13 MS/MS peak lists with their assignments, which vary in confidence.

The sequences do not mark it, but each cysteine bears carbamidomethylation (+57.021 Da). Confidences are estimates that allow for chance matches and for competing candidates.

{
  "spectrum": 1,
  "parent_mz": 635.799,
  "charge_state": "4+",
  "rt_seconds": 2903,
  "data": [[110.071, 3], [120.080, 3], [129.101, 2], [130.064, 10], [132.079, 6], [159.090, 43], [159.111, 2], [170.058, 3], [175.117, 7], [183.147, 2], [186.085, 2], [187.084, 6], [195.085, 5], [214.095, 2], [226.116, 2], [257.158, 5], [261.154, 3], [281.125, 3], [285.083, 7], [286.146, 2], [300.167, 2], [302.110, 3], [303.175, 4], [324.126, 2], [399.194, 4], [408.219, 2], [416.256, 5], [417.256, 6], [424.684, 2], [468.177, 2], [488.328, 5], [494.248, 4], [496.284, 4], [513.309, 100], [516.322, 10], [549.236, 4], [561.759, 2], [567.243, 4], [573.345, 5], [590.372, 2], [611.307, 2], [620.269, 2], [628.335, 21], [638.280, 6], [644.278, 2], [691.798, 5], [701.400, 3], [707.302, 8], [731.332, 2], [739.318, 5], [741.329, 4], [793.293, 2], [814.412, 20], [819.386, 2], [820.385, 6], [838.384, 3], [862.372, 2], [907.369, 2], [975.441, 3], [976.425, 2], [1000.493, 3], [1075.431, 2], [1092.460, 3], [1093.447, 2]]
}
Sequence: RIFVGQDN[+0.9840]GAVMEFHVSEDFNK [tentative, 50%]; or RIFVGQDNGAVMEFHVSEDFNK via the M+1 peak [tentative, 45%]
What each peak is (first sequence):
immonium H 110.071
immonium F 120.080
y1-H2O 129.101
y2 261.154
y3 408.219
b3 417.256
a4 488.328
b4 516.322
y9 2+ 561.759
b5 573.345
y11 2+ 691.798
b6 701.400
y6 739.318
y12 2+ 741.329
y7 838.384
y8 975.441

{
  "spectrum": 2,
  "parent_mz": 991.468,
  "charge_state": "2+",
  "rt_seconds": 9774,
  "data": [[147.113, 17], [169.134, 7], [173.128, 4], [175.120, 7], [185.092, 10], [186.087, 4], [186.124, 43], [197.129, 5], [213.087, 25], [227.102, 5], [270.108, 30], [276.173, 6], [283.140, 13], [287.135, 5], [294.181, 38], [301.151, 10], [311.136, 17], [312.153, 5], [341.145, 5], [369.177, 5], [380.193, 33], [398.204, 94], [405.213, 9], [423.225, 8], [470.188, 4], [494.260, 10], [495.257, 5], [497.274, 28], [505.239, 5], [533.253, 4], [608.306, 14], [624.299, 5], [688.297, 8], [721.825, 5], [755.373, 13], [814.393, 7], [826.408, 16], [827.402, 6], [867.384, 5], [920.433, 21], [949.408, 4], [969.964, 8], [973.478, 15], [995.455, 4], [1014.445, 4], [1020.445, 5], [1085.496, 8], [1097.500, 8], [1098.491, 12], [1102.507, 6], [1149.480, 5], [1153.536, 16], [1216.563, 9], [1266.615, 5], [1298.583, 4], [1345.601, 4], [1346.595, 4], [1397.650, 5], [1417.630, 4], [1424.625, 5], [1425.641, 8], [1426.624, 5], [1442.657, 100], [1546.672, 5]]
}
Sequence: [+43.0058]-VPDGKPENEFAFNAEFK [confident, 99%]
What each peak is:
y1 147.113
int(PDG) 270.108
y2 294.181
int(DGK) 301.151
int(PEN) 341.145
int(PDGK) 398.204
y3-H2O 405.213
y3 423.225
int(PENE) 470.188
y4 494.260
int(PDGKP) 495.257
b9 2+ 505.239
y5 608.306
int(PDGKPE) 624.299
int(PENEFA) 688.297
y12 2+ 721.825
y6 755.373
y14 2+ 814.393
y7 826.408
y16 2+ 920.433
y8 973.478
y9-NH3 1085.496
y10 1216.563
y11 1345.601
y11 isotope 1346.595
y12-NH3 1425.641
y12 1442.657

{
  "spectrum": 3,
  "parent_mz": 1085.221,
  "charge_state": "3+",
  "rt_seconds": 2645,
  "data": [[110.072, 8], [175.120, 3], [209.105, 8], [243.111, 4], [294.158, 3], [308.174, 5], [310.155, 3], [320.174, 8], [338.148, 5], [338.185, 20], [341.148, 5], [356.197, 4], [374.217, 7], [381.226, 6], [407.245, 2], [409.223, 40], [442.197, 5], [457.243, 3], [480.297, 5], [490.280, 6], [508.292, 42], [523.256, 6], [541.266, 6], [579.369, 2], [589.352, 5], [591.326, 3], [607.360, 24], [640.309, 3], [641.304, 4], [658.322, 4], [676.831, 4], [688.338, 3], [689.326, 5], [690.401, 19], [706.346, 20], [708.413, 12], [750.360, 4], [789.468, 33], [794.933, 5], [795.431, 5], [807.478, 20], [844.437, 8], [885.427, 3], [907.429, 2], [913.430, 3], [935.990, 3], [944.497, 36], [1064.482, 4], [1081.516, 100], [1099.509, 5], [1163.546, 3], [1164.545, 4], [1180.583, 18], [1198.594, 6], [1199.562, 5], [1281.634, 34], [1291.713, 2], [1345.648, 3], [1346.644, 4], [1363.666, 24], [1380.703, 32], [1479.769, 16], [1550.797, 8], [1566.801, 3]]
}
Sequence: M[+15.9949]KETAEAYLGKKVTHAVVTVPAYFNDAQR [fairly confident, 90%]
What each peak is:
immonium H 110.072
y1 175.120
int(HA) 209.105
int(HAV) 308.174
int(THA) 310.155
int(VTH-H2O) 320.174
int(VTH) 338.185
y3 374.217
int(HAVV) 407.245
int(VTHA) 409.223
y9 2+ 541.266
y6 750.360
y15 2+ 844.437
y7 913.430
y17-NH3 2+ 935.990
y17 2+ 944.497
y9-NH3 1064.482
y9 1081.516
y10-NH3 1163.546
y10-NH3 isotope 1164.545
y10 1180.583
y11 1281.634
y12-NH3 1363.666
y12 1380.703
y13 1479.769
y14 1550.797

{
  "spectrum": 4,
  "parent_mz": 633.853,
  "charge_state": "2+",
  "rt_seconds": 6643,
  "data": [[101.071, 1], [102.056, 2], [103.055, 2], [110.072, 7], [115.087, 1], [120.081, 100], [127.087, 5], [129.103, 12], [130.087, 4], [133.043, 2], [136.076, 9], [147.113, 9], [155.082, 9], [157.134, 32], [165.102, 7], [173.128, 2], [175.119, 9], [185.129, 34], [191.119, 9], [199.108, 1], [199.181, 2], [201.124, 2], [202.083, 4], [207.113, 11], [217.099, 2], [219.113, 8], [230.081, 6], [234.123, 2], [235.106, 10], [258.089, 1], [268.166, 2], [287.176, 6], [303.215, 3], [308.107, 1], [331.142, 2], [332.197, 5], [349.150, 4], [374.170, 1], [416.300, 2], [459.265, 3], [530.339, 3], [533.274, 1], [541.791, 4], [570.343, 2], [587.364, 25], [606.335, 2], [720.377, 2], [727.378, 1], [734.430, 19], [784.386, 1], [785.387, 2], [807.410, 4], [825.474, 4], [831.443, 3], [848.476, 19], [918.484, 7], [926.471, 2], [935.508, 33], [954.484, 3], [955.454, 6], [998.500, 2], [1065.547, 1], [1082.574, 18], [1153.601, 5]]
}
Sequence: LAFSNFGNLRK [confident, 99%]
What each peak is:
immonium F 120.081
y1-H2O 129.103
y1-NH3 130.087
y1 147.113
a2 157.134
b2 185.129
int(AF-CO) 191.119
int(SN) 202.083
int(FS-CO) 207.113
int(FS-H2O) 217.099
int(AF) 219.113
int(FS) 235.106
y2 303.215
int(FSN-H2O) 331.142
b3 332.197
int(FSN) 349.150
y3 416.300
y4 530.339
b5 533.274
y9 2+ 541.791
y5-NH3 570.343
y5 587.364
y6 734.430
y7-NH3 831.443
y7 848.476
y8-NH3 918.484
y8 935.508
y9-NH3 1065.547
y9 1082.574
y10 1153.601

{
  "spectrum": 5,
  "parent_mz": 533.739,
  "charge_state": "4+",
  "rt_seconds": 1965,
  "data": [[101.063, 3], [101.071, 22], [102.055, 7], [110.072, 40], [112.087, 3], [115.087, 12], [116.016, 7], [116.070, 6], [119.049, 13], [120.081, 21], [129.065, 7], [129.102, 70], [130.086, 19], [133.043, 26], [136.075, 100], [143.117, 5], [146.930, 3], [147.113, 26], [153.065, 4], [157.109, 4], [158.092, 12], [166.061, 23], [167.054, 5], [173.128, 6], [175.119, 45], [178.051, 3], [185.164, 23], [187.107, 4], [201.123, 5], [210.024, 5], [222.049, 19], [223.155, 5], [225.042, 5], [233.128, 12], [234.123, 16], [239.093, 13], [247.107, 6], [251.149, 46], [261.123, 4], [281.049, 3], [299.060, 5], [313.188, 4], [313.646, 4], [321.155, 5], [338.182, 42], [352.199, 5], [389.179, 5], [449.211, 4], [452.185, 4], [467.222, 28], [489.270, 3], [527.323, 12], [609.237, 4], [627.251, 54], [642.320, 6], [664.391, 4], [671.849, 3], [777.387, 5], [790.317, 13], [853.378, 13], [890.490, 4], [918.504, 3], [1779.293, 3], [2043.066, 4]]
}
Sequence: IHTGEKPYQCQYCEYR [fairly confident, 90%]
What each peak is:
immonium Q 101.071
immonium E 102.055
immonium H 110.072
immonium R-NH3 112.087
immonium C(cam) 133.043
immonium Y 136.075
y1-H2O 157.109
y1-NH3 158.092
y1 175.119
a2 223.155
int(PY-CO) 233.128
b2 251.149
int(PY) 261.123
y2-NH3 321.155
y2 338.182
b3 352.199
int(PYQ) 389.179
y3-H2O 449.211
y3 467.222
y4-H2O 609.237
y4 627.251
y5 790.317

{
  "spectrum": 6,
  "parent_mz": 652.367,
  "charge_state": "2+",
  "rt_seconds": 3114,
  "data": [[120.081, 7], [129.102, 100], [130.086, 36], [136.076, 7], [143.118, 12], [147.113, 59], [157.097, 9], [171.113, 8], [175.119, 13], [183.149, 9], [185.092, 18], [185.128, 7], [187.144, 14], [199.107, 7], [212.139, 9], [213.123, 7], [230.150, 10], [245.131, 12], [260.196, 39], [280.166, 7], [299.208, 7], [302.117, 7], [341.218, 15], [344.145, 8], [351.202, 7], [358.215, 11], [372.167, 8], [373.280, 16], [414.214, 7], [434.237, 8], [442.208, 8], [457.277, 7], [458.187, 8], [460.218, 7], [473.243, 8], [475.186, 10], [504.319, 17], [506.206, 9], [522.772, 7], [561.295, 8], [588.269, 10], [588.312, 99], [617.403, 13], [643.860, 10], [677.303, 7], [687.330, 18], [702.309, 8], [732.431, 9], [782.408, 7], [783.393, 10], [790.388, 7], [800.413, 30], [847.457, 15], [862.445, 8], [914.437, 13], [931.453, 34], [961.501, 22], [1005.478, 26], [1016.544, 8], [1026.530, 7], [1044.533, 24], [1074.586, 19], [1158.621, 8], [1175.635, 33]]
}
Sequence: KTLNN[+0.9840]DIMLIK [confident, 98%]
What each peak is:
y1-H2O 129.102
y1-NH3 130.086
y1 147.113
b2-H2O 212.139
b2-NH3 213.123
b2 230.150
int(IM) 245.131
y2 260.196
int(N[+0.9840]DI) 344.145
int(IML) 358.215
y3 373.280
b4 457.277
int(LNN[+0.9840]D) 458.187
int(DIML) 473.243
int(N[+0.9840]DIM) 475.186
y4 504.319
b9 2+ 522.772
y5 617.403
b6 687.330
y6 732.431
b7-H2O 782.408
b7-NH3 783.393
b7 800.413
y7 847.457
b8 931.453
y8 961.501
a9 1016.544
b9-H2O 1026.530
b9 1044.533
y9 1074.586
y10 1175.635

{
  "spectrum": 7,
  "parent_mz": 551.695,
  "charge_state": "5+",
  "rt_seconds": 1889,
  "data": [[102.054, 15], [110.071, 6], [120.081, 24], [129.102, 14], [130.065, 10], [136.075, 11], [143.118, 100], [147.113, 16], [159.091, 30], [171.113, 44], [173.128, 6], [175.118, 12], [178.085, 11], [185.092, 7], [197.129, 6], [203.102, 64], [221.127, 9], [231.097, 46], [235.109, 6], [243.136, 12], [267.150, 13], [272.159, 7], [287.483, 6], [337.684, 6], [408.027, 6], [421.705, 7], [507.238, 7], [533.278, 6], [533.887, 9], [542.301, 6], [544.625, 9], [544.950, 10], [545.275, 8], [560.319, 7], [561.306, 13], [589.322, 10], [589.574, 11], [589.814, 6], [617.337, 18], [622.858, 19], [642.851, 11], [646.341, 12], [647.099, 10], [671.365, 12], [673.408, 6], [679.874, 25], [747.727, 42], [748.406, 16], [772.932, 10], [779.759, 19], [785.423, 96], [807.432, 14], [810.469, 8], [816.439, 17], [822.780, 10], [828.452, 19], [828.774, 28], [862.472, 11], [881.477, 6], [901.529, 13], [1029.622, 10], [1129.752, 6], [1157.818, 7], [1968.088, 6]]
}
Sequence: AVTELGRPVAESWNSQKDLLEQKR [fairly confident, 90%]
What each peak is:
immonium E 102.054
a2 143.118
immonium W 159.091
b2 171.113
y1 175.118
int(PV) 197.129
int(TE-CO) 203.102
int(TE) 231.097
int(EL) 243.136
b3 272.159
y4-H2O 542.301
y13 3+ 544.625
y4 560.319
y10 2+ 622.858
y11-NH3 2+ 671.365
y5 673.408
y11 2+ 679.874
y19 3+ 747.727
y12 2+ 772.932
y20 3+ 785.423
b8-NH3 807.432
y13 2+ 816.439
y21 3+ 828.452
y7 901.529
y8 1029.622

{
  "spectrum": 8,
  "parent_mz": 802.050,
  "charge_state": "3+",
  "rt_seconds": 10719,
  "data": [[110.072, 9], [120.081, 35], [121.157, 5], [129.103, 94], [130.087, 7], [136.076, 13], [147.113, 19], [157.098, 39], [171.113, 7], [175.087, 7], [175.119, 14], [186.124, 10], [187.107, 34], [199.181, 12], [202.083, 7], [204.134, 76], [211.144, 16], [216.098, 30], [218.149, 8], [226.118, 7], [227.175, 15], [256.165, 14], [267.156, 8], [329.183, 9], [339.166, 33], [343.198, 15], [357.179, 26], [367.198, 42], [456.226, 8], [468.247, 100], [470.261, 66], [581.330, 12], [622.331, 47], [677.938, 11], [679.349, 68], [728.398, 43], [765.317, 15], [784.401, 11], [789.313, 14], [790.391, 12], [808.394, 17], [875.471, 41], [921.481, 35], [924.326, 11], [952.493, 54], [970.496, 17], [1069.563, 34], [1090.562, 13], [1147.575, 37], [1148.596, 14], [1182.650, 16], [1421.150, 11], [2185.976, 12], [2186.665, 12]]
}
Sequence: GVVSMANN[+0.9840]GPNTNGSQFFITYGK [tentative, 40%]; or GVVSMANNGPNTN[+0.9840]GSQFFITYGK [doubtful, 25%]; or GVVSMANNGPNTNGSQFFITYGK via the M+1 peak [doubtful, 15%]; or GVVSMANNGPN[+0.9840]TNGSQFFITYGK [doubtful, 10%]
What each peak is (first sequence):
immonium F 120.081
a2 129.103
y1-NH3 130.087
immonium Y 136.076
y1 147.113
b2 157.098
y2-H2O 186.124
y2-NH3 187.107
y2 204.134
int(NT) 216.098
b3 256.165
b4 343.198
y3 367.198
b5-H2O 456.226
y4 468.247
y5 581.330
y6 728.398
y7 875.471
y9 1090.562
y10 1147.575

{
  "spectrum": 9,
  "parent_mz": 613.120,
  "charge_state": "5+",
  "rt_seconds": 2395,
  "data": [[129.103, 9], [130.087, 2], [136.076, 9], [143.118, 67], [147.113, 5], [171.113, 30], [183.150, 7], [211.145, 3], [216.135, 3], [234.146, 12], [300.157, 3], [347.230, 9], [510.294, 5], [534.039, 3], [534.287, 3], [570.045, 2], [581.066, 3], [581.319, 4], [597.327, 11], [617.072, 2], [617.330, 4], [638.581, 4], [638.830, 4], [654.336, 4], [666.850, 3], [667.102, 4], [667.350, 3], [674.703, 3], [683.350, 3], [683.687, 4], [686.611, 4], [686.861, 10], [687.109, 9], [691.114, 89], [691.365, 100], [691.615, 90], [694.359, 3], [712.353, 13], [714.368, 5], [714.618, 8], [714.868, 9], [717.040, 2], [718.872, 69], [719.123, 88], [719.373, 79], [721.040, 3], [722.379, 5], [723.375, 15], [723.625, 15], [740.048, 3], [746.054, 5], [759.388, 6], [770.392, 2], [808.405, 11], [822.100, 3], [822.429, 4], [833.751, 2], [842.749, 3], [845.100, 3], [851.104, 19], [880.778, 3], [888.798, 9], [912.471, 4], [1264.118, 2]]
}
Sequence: GLEPLKN[+0.9840]NNYRISKSRYDSIDSYLSK [tentative, 40%]; or GLEPLKNN[+0.9840]NYRISKSRYDSIDSYLSK [doubtful, 30%]; or GLEPLKNNN[+0.9840]YRISKSRYDSIDSYLSK [doubtful, 20%]
What each peak is (first sequence):
y1-H2O 129.103
y1-NH3 130.087
immonium Y 136.076
a2 143.118
y1 147.113
b2 171.113
y2-H2O 216.135
y2 234.146
b3 300.157
y3 347.230
b5 510.294
y5 597.327
y17 3+ 694.359
y6 712.353
y19 3+ 770.392
y7-NH3 808.405
b21 3+ 822.429
y8 912.471

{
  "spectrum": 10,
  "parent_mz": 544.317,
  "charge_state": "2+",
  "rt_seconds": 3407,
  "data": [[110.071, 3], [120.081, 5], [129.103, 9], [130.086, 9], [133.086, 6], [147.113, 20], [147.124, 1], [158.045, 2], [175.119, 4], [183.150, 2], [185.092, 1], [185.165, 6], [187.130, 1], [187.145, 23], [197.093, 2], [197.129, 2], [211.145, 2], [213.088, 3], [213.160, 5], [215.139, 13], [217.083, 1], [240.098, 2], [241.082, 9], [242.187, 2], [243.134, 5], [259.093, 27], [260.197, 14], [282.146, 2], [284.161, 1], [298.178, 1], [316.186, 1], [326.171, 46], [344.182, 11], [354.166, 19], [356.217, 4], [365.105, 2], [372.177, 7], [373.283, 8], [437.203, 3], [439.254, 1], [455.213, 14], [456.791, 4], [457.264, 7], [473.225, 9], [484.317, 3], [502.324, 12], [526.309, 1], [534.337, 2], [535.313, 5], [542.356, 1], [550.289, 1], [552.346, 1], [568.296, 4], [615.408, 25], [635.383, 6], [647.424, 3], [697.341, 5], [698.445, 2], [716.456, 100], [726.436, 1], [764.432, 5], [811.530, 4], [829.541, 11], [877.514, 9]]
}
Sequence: [+42.0106]-DTLTLEILK [confident, 99%]
What each peak is:
y1-H2O 129.103
y1-NH3 130.086
y1 147.113
b1 158.045
int(TL-CO) 187.145
int(TL-H2O) 197.129
int(TL) 215.139
b2-H2O 241.082
y2-H2O 242.187
int(LE) 243.134
b2 259.093
y2 260.197
int(TLT-H2O) 298.178
int(TLT) 316.186
a3 344.182
b3-H2O 354.166
int(LEI) 356.217
b3 372.177
y3 373.283
b4-H2O 455.213
y8-H2O 2+ 456.791
int(LTLE) 457.264
b4 473.225
y4-H2O 484.317
y4 502.324
p-H2O 2+ 535.313
b5-H2O 568.296
y5 615.408
b6-H2O 697.341
y6-H2O 698.445
y6 716.456
y7-H2O 811.530
y7 829.541

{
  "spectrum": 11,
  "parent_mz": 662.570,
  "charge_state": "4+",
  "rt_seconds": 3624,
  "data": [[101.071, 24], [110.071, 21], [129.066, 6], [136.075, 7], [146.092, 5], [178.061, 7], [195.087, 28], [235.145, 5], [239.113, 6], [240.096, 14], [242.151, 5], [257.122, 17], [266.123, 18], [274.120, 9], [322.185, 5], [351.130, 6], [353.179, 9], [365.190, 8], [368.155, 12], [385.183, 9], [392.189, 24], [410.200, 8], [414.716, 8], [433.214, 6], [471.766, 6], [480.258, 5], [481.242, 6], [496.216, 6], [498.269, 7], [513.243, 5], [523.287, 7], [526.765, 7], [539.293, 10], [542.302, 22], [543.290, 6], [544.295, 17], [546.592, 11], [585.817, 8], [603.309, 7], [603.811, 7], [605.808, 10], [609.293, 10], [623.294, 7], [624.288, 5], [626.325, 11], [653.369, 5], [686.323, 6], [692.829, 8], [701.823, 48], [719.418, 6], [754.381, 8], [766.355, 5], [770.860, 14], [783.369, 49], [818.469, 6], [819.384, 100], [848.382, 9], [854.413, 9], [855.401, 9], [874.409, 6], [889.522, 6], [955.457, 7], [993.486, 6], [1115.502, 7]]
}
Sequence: QLQQQQQQPPSQLCTAPASSHER [confident, 99%]
What each peak is:
a1 101.071
immonium H 110.071
b2 242.151
int(QQ) 257.122
int(LC) 274.120
b3-NH3 353.179
int(QQQ) 385.183
y7 2+ 392.189
y11 3+ 410.200
b4-H2O 480.258
b4-NH3 481.242
b4 498.269
int(QQQQ) 513.243
int(PPSQL) 523.287
y15 3+ 546.592
b5-NH3 609.293
b5 626.325
y6 686.323
b6 754.381
y7-NH3 766.355
y14 2+ 770.860
y7 783.369
y15 2+ 819.384
y8 854.413
y16-H2O 2+ 874.409
y9 955.457
b8-NH3 993.486
y10 1115.502

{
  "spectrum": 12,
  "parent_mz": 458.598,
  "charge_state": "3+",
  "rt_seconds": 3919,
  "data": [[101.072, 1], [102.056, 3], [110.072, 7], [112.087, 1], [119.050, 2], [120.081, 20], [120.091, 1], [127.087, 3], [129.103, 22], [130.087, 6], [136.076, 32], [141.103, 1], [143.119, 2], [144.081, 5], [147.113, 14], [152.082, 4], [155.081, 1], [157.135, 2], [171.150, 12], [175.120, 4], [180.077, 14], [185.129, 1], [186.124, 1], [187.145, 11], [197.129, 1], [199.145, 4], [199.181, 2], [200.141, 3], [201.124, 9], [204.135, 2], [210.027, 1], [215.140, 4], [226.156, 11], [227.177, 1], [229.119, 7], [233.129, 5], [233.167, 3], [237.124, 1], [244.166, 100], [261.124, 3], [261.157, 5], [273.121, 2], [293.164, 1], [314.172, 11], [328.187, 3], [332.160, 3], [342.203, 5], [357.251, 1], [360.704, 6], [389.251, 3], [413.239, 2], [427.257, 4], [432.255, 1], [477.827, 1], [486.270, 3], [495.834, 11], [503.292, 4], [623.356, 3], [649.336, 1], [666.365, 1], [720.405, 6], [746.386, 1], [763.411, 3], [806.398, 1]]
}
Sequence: VVDLLAPYAK[+43.0058]GGK [leaning, 65%]; or [+43.0058]-VVDLLAPYAKGGK [doubtful, 30%]
What each peak is (first sequence):
y1-H2O 129.103
y1-NH3 130.087
immonium Y 136.076
y1 147.113
a2 171.150
y2-H2O 186.124
b2 199.145
y2 204.135
y3 261.157
b3 314.172
int(VDL) 328.187
int(APY) 332.160
int(DLL) 342.203
int(DLLA) 413.239
b4 427.257
y4 432.255
y5-NH3 486.270
y5 503.292
y6-NH3 649.336
y6 666.365
y7-NH3 746.386
y7 763.411

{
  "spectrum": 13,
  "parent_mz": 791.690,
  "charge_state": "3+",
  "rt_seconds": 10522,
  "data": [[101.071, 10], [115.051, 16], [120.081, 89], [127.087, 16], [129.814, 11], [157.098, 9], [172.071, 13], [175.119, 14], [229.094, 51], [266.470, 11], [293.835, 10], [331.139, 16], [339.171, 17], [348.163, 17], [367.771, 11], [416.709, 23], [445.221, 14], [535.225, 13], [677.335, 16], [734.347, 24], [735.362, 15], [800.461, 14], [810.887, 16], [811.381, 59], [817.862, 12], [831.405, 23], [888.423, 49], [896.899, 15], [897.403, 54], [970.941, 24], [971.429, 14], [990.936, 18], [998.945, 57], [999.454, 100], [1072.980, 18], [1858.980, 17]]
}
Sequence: GGNFGFGDSRGGGGN[+0.9840]FGPGPGSNFR [fairly confident, 90%]
What each peak is:
b2 115.051
immonium F 120.081
int(GN) 172.071
y1 175.119
b3 229.094
y6 2+ 339.171
y6 677.335
y7 734.347
y17 2+ 811.381
y8 831.405
y9 888.423
b20 2+ 897.403
y20 2+ 970.941
y21-NH3 2+ 990.936
y21 2+ 999.454
y22 2+ 1072.980

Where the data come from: Species: Homo sapiens. Protein digestion was performed with trypsin. Fragmentation type: HCD.